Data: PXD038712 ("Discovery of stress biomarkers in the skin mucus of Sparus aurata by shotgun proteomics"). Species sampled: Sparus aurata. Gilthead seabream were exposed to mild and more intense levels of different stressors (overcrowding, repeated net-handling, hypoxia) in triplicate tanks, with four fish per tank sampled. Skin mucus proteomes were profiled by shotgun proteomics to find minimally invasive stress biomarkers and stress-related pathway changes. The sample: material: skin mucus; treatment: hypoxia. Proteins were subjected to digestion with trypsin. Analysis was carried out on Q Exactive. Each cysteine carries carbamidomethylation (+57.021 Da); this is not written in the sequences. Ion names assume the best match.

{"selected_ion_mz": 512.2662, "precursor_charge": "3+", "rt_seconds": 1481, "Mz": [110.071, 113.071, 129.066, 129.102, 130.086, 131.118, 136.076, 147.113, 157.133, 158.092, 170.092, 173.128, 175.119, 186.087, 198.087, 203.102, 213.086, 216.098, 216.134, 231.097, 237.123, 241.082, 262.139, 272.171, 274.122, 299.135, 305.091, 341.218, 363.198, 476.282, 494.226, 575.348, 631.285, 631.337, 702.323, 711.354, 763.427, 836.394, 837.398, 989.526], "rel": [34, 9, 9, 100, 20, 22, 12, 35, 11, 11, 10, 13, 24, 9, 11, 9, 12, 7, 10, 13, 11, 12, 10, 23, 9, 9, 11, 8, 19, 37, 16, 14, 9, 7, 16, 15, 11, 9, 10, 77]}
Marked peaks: 175.12 -> y1 +R, 363.20 -> y3 +TS, 476.28 -> y4 +I, 575.35 -> y5 +V, 763.43 -> y7 +ST, 989.53 -> y9 +PE, 631.34 -> y12^2 +GSK, 711.35 -> y13^2 +C, 274.12 -> b2 +LC, 158.09 -> y1-17, 305.09 -> int CGS
Interpretation: LCGSKPESTVITSR
Estimated probability: 99%
Formula: C63H111N19O23S; Monoisotopic mass: 1533.7821 Da; Explained intensity: 33%; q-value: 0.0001; Source protein: ST14 transmembrane serine protease matriptase b (LOC115584951, A0A671U7J8); Organism: Sparus aurata; Precursor neutral mass: 1533.777 Da; Residues whose order the peaks leave open: G3-K5, P6-E7, S8-T9, T12-S13
Likely interfering peptide: GGTEEEQVAHTMDK, 3+, precursor 511.23. Ions: 147.11 -> y1, 216.10 -> b3, 262.14 -> y2, 494.23 -> y4, 631.29 -> y5, 702.32 -> y6